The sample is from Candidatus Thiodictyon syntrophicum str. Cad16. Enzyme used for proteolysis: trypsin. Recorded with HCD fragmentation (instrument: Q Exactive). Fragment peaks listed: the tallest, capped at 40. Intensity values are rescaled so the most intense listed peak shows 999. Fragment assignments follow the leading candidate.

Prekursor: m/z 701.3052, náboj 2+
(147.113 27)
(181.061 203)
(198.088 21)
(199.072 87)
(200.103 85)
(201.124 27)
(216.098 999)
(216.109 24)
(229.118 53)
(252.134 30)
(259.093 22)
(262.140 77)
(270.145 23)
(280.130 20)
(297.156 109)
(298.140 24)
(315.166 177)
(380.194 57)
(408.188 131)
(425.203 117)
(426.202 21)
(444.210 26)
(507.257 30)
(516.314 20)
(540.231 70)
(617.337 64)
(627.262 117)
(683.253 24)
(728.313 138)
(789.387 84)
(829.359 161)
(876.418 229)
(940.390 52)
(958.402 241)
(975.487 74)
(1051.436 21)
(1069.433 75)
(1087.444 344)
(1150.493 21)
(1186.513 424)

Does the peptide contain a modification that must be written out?
No, there is none to report.

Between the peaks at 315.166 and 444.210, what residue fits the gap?
The spacing comes out at 129.044. That corresponds to glutamate (E), residue mass 129.043.

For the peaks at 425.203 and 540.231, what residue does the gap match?
The spacing of 115.028 matches aspartate (D), whose residue mass is 115.027.

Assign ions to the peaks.
m/z 147.113: y1
m/z 262.140: y2
m/z 425.203: y3
m/z 540.231: y4
m/z 627.262: y5
m/z 728.313: y6
m/z 829.359: y7
m/z 958.402: y8
m/z 1087.444: y9
m/z 1186.513: y10
m/z 216.098: b2
m/z 315.166: b3
m/z 444.210: b4
m/z 940.390: y8-H2O
m/z 1069.433: y9-H2O
m/z 198.088: b2-H2O
m/z 199.072: b2-NH3
m/z 297.156: b3-H2O
m/z 298.140: b3-NH3
m/z 426.202: b4-H2O
m/z 201.124: internal-VE-CO
m/z 229.118: internal-VE
m/z 259.093: internal-EE

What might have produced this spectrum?
SQVEETTSDYDK, probability 99%

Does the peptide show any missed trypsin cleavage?
It has none.

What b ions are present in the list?
b2, b3 and b4.

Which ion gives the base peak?
You are looking at b2 at m/z 216.098, which corresponds to the first 2 residues (SQ), charge 1+.